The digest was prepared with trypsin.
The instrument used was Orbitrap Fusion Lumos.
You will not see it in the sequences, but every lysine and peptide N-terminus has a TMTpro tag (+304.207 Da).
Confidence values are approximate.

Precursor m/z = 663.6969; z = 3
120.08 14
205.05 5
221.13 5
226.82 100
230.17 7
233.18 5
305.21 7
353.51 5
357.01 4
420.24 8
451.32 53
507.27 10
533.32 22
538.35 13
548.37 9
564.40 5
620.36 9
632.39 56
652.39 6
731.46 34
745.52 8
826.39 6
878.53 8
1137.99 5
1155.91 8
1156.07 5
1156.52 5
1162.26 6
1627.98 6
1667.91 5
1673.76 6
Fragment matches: 451.32 -> y1 | 538.35 -> y2 | 652.39 -> y3 | 420.24 -> b1 | 533.32 -> b2 | 632.39 -> b3 | 731.46 -> b4 | 878.53 -> b5 | 120.08 -> imm(F) | 305.21 -> cleaved tag
ID: DLVVFTDENNSK, near certain, 99%
PTMs: only the fixed ones; Share of listed intensity explained: 50%; Bond coverage: 8 of 11; Observed mass: 1988.069 Da; Order taken from the database: T6-N9